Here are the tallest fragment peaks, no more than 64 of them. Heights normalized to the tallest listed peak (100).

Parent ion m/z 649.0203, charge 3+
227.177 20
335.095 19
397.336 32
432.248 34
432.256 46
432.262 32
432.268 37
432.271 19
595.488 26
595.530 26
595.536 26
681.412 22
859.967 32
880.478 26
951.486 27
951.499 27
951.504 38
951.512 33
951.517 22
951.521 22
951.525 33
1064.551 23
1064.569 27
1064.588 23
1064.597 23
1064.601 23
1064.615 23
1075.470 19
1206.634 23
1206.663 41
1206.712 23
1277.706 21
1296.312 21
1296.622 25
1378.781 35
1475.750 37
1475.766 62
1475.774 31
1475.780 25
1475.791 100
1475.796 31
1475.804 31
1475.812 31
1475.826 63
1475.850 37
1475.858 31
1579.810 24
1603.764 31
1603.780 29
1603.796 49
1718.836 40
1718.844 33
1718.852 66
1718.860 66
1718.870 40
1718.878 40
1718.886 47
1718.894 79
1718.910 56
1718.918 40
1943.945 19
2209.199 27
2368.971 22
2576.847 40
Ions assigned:
  227.177 b2+
  432.256 y3+
  859.967 y16++
  880.478 y7+
  951.486 y8+
  1064.569 y9+
  1206.634 y11+
  1277.706 y12+
  1378.781 y13+
  1475.780 y14+
  1718.870 y16+
Top candidate: IINEPTAAAIAYGLDKRE - 0.90
Modifications: none
Formula: C86H141N23O28
Theoretical neutral mass: 1944.0316 Da
Matched intensity: 15%
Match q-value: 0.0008
Protein match: Endoplasmic reticulum chaperone BiP (HSPA5, P11021)
Position in protein: 198-215
Protein's organism: Homo sapiens
Precursor neutral mass: 1944.039 Da
Stretches of unproven order: N3-E4, Y12-D15, K16-E18

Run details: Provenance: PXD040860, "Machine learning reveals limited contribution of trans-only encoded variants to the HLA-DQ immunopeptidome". The material is from Homo sapiens. Conditions of this sample: run type: fraction series; strain: IHW09075; material: HLA-homozygous B lymphoblastoid cells; medium: RPMI with 15% fetal bovine serum and sodium pyruvate; extract: HLA-DQ-bound peptides (SPVL3 antibody affinity eluate); fraction: RP-HPLC fraction 22. The peptides were analyzed without enzymatic digestion. MS/MS acquired on TripleTOF 5600.